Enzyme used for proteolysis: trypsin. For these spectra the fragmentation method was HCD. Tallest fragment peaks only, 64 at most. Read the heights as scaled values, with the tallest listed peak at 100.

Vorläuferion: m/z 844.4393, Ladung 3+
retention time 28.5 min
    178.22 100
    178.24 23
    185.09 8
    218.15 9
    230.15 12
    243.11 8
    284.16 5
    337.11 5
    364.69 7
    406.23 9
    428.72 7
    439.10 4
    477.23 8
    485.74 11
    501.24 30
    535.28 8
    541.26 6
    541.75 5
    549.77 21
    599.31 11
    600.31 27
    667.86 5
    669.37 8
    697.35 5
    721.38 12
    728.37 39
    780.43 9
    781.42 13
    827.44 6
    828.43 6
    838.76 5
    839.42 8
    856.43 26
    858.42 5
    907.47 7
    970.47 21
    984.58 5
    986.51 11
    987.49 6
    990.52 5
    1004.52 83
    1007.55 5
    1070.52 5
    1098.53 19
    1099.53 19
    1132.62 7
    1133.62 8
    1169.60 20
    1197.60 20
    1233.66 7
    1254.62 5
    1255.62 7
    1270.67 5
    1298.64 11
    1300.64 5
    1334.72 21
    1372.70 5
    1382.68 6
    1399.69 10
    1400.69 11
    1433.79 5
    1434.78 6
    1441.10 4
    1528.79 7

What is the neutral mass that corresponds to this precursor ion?
Taking the proton mass 1.00728 off the m/z and then multiplying by 3 gives 2530.296 Da.

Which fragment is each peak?
y2 218.15; y4 406.23; y5 535.28; y7 721.38; y9 907.47; y10 1004.52; y11 1132.62; y12 1233.66; y13 1334.72; y13++ 667.86; y14 1433.79; y15++ 781.42; b5 501.24; b6 600.31; b7 728.37; b7++ 364.69; b8 856.43; b8++ 428.72; b9 970.47; b9++ 485.74; b10 1098.53; b10++ 549.77; b11 1197.60; b11++ 599.31; b12 1298.64; b13 1399.69; y10-H2O 986.51; y10-NH3 987.49; b9-NH3++ 477.23; b10-NH3++ 541.26; b13-NH3 1382.68; b19-NH3++ 990.52; a8 828.43; a11 1169.60; precursor-NH3+++ 838.76; int(PS) 185.09; int(TK) 230.15; int(QN) 243.11; int(PSV) 284.16; b10 13C 1099.53; y11 13C 1133.62; b13 13C 1400.69

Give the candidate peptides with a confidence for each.
  RAASDVQQNQVTTKPSVSVESTAK, probability 99%

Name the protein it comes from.
Protein HIRA (HIRA, Q9LXN4), residues 417 to 440 (shared; other genes: 1).